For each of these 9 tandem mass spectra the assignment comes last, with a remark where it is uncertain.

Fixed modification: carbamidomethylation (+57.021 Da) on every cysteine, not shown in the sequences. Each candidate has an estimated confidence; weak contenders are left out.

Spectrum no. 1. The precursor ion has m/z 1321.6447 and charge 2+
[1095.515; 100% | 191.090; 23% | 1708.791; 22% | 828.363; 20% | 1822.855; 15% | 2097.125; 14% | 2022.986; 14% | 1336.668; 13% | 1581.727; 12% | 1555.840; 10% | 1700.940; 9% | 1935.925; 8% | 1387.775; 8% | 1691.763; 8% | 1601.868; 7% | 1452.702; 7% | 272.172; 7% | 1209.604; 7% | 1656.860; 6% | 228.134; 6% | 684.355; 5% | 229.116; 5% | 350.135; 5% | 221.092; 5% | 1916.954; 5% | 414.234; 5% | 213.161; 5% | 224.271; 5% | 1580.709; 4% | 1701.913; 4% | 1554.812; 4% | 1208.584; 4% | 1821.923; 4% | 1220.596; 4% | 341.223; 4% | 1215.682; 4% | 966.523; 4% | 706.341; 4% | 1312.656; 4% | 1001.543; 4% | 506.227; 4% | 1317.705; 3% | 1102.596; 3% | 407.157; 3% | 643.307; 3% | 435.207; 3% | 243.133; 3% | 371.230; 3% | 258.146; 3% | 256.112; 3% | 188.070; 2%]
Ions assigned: none
Shortlist: unknown

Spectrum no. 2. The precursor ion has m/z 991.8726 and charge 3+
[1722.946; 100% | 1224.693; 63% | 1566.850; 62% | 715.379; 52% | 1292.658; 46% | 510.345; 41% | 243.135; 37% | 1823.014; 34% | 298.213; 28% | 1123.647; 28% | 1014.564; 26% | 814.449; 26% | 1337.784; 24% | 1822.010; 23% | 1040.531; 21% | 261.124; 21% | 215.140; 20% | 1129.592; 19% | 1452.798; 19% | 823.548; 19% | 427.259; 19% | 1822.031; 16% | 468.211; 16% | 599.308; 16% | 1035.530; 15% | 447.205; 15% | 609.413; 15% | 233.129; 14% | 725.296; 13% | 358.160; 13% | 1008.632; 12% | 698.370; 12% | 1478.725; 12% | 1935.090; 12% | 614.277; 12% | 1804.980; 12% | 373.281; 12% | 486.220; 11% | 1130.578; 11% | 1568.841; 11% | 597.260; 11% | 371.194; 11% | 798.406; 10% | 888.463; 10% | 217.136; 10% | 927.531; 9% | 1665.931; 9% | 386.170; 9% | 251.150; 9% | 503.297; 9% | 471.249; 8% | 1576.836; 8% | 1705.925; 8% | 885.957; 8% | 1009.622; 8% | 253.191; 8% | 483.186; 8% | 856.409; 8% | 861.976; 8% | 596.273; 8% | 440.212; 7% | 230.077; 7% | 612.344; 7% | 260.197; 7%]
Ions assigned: none
Shortlist: not identified

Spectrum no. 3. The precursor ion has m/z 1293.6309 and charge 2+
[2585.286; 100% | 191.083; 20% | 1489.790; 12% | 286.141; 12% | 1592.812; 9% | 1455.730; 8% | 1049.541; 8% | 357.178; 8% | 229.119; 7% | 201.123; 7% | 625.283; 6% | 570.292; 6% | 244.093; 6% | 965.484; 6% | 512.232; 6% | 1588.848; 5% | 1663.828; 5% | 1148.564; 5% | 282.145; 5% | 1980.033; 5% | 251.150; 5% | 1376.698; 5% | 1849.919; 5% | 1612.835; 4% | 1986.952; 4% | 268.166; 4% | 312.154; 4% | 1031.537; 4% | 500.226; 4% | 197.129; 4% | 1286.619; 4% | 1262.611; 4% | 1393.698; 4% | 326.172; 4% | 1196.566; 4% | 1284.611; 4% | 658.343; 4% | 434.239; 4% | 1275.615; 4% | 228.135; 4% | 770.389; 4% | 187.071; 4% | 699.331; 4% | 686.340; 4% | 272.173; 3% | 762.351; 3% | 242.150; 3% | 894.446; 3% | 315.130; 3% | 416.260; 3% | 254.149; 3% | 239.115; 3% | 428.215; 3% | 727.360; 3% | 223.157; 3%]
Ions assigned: none
Shortlist: unassigned

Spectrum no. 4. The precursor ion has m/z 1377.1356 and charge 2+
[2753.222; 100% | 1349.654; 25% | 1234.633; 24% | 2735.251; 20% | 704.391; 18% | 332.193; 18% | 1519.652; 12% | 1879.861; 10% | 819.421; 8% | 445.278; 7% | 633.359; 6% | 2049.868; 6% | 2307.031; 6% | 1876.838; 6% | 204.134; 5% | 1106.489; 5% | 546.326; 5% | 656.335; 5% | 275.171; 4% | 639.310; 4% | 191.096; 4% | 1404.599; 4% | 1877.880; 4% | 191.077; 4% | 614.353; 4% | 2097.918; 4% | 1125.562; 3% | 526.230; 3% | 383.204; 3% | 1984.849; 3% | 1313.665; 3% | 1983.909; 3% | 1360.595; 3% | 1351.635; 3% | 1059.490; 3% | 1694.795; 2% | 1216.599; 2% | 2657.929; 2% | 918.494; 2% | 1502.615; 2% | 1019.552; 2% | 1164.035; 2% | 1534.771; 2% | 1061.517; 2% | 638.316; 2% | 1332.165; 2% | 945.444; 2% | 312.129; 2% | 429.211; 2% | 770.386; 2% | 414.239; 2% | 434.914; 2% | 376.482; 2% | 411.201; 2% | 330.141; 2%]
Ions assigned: none
Shortlist: no confident match

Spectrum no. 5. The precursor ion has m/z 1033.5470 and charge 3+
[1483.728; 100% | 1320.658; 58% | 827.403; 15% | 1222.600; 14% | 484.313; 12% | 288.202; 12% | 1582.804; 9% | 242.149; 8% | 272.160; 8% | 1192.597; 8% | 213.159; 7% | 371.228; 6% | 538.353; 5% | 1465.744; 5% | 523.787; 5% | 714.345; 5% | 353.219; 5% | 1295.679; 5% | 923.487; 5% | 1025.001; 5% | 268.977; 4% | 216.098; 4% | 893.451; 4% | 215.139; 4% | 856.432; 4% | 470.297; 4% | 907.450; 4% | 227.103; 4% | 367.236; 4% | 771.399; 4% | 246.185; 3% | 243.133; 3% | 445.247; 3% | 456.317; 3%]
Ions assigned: none
Shortlist: no reliable match

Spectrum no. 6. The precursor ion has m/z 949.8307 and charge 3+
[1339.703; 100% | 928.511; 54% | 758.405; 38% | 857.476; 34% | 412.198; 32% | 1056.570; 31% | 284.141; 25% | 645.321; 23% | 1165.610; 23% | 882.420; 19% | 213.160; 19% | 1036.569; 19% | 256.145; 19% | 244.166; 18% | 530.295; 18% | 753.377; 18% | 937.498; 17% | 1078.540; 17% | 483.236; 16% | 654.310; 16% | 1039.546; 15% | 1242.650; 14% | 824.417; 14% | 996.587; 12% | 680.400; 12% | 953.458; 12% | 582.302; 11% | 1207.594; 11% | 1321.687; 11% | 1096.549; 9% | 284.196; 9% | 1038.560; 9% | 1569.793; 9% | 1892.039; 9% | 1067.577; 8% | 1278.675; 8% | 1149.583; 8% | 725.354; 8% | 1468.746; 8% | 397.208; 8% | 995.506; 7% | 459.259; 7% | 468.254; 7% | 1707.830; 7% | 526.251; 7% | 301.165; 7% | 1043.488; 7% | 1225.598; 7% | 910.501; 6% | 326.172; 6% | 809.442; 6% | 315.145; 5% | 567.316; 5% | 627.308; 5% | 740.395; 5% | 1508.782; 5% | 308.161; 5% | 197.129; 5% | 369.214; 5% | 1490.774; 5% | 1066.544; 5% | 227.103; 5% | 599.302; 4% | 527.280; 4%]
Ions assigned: none
Shortlist: not identified

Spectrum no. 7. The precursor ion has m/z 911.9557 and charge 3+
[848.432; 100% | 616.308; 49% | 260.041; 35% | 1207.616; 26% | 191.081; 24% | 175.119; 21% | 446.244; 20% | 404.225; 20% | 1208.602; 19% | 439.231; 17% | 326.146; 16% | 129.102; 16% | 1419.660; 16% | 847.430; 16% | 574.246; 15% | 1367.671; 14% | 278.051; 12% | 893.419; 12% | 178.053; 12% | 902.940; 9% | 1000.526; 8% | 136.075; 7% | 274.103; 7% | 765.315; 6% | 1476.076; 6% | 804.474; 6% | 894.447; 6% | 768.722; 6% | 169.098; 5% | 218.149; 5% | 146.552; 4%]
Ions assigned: none
Shortlist: no peptide assigned

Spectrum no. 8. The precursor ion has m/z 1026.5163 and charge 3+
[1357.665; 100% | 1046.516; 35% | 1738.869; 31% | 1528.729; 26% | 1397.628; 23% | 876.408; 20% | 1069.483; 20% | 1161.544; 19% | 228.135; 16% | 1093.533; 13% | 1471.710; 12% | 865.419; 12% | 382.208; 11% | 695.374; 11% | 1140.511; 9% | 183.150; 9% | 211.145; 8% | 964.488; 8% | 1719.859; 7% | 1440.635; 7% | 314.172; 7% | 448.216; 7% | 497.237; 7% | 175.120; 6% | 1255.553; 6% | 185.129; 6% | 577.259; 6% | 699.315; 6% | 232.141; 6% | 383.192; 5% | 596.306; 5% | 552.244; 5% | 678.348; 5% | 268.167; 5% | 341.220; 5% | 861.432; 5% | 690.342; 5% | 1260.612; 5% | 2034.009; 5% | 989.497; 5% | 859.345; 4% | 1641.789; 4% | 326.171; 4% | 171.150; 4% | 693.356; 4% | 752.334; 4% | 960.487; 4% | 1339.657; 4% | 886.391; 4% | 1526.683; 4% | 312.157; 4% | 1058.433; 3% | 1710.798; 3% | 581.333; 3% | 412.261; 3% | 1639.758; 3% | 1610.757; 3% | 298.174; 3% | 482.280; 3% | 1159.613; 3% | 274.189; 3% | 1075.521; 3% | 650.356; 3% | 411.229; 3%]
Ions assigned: none
Shortlist: no reliable match

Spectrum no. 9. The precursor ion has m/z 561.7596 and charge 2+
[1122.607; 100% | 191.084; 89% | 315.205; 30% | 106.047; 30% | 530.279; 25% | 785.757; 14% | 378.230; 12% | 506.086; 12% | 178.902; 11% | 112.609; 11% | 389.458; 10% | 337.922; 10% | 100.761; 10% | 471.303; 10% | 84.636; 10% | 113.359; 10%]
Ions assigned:
315.205 y(3) +PAK
Shortlist:
* MIDDEFGPAK	0.45

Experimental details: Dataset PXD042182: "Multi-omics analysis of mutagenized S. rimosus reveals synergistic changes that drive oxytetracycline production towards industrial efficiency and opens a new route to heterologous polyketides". Organism of origin: Streptomyces rimosus subsp. rimosus. Digestion: trypsin. MS/MS acquired on Q Exactive HF. The software merged each recognised isotope cluster into one peak at charge 1.